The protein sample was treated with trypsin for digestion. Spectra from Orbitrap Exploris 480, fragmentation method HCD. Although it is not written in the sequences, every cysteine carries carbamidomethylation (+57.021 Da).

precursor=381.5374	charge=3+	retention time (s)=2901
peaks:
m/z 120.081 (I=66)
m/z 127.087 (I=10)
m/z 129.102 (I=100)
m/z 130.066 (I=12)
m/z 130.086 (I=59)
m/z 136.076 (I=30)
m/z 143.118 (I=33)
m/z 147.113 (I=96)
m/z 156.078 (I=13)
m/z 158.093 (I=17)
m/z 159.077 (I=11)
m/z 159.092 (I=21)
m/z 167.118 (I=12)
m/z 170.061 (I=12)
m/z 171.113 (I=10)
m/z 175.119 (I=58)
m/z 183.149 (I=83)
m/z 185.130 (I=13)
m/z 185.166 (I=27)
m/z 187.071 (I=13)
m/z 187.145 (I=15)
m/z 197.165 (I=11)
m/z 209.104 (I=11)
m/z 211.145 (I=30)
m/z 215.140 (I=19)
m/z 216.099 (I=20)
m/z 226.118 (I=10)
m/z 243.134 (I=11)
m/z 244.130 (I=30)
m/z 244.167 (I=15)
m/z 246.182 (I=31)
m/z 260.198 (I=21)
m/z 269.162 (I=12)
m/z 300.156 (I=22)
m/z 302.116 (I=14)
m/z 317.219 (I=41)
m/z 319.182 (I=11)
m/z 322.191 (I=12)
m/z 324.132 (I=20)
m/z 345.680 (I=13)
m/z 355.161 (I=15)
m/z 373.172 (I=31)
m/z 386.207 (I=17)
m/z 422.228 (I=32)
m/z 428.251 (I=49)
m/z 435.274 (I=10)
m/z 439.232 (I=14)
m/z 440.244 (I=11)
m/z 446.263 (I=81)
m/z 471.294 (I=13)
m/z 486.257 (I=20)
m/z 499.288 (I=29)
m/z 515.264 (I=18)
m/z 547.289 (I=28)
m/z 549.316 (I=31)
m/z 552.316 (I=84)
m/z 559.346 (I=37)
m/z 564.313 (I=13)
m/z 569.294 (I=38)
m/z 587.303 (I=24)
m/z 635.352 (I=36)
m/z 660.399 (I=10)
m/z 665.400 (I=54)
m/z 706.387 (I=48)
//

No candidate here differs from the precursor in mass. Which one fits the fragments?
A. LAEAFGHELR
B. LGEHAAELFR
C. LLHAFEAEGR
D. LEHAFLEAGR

Select B (LGEHAAELFR). Matched ions (b and y): 3 for A, 10 for B, 3 for C and 4 for D.

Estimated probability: 99%
Fragment matches:
  120.08 imm. F
  143.12 a2
  158.09 y1-17
  171.11 b2
  175.12 y1
  300.16 b3
  322.19 y2
  324.13 GEH internal
  422.23 y7^2
  435.27 y3
  515.26 y9^2
  547.29 y4-17
  564.31 y4
  635.35 y5
  706.39 y6